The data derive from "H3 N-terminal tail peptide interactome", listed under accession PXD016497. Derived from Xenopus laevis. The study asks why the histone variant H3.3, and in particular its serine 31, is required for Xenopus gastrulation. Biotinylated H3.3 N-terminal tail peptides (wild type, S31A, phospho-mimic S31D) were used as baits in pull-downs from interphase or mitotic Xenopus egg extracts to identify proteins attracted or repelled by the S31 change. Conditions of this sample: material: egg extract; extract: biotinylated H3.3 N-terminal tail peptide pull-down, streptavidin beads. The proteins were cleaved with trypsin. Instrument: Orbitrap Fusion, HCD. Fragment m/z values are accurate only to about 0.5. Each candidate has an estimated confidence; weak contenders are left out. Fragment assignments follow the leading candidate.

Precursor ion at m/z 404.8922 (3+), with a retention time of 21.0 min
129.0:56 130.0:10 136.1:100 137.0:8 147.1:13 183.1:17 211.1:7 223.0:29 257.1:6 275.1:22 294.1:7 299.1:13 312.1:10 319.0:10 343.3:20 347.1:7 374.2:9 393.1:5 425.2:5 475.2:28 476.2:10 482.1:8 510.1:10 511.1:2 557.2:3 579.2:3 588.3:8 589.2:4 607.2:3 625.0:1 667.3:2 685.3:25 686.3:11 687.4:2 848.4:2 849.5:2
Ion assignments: 129.0: y1-H2O | 136.1: Imm-Y | 147.1: y1 | 183.1: b4^2 | 257.1: y2-H2O | 275.1: y2 | 343.3: y6^2 | 347.1: b4-H2O | 374.2: y3 | 425.2: y7^2 | 475.2: y4 | 476.2: y4 M+1 | 510.1: b5-H2O | 511.1: b5-H2O M+1 | 588.3: y5 | 607.2: b6-H2O | 625.0: b6 | 667.3: y6-H2O | 685.3: y6 | 686.3: y6 M+1 | 848.4: y7 | 849.5: y7 M+1
Proposed sequence: GGSYYPITVKK
Probability: 99%
Modifications: none; Molecular formula: C57H89N13O16; Calculated mass: 1211.6550 Da; Intensity explained: 75%; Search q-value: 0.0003